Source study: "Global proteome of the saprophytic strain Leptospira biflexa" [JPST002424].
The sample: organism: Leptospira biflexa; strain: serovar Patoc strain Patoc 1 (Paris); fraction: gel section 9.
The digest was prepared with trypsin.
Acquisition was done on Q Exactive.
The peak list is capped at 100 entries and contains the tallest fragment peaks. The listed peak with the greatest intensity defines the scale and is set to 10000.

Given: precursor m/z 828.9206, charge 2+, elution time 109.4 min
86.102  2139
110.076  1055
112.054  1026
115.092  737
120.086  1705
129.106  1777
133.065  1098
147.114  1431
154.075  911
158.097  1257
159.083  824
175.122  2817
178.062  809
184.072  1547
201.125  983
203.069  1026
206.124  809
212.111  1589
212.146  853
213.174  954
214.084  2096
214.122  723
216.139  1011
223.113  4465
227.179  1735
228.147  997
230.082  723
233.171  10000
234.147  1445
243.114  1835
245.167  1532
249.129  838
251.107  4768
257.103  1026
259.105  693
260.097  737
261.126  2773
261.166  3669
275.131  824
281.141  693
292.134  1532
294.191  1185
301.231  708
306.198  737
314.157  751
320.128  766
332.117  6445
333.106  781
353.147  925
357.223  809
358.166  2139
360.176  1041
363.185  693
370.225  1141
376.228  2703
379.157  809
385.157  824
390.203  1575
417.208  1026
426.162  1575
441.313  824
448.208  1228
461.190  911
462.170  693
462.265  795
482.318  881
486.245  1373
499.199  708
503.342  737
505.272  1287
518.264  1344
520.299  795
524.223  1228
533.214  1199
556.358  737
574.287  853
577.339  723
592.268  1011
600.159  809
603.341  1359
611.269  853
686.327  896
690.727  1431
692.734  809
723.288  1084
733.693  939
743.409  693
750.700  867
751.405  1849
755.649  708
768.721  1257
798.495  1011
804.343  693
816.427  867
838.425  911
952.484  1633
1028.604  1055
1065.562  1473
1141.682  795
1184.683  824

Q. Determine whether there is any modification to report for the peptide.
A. No modification to report.

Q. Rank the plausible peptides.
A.
1. LFSDEINSFVEAASK - 0.99

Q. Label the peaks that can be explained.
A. a2 = 233.17; int(SDE) = 332.12; b2 = 261.17; y4 = 376.23; int(DEI) = 358.17; y7 = 751.41; y1-H2O = 129.11; y9 = 952.48; y10 = 1065.56; y2 = 234.15; y1 = 147.11; y5 = 505.27; y2-H2O = 216.14; b5 = 592.27; y8 = 838.43

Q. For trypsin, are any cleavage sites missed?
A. No missed sites.